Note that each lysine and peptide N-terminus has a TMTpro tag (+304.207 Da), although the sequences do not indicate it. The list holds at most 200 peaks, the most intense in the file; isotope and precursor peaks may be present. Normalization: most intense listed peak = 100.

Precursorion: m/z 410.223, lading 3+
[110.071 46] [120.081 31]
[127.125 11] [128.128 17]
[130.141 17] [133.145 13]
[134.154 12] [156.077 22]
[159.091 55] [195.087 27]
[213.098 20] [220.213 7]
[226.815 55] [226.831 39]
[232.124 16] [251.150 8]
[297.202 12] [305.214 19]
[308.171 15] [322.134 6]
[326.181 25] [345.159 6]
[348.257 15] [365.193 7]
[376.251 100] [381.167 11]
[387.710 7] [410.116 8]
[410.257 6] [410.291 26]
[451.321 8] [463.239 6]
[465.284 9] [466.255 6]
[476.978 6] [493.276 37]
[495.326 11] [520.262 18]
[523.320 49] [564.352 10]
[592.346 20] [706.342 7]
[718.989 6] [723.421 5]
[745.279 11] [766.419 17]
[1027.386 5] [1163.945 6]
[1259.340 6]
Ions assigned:
| m/z | ion |
|---|---|
| 376.251 | b1 |
| 159.091 | immonium W |
| 523.320 | b2 |
| 110.071 | immonium H |
| 120.081 | immonium F |
| 195.087 | y2-H2O |
| 326.181 | y3 |
| 156.077 | y1 |
| 213.098 | y2 |
| 305.214 | whole tag |
| 520.262 | y5 |
| 766.419 | b4 |
| 128.128 | tag reporter |
| 130.141 | tag reporter |
| 232.124 | y4^2 |
| 308.171 | y3-H2O |
| 348.257 | a1 |
| 133.145 | tag reporter |
| 134.154 | tag reporter |
| 127.125 | tag reporter |
| 495.326 | a2 |
| 381.167 | internal WGH |
| 251.150 | internal HI |
| 365.193 | internal GHIG |
| 706.342 | y6 |
| 463.239 | y4 |
Possible peptides: {"AFWGHIGH": "99%"}
Modified residues: only the fixed ones
Molecular formula: C53[13C]7H82N14[15N]2O12
Share of listed intensity explained: 66%
Bonds covered: 7 of 7
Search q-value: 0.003
Source protein: Acyl-coenzyme A dehydrogenase (Bd2174, Q6ML47)
Protein positions: 547-554
Neutral mass: 1227.647 Da
Order taken from the database: none

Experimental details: Protease for the digest: trypsin. The mass spectrometer was Orbitrap Fusion Lumos.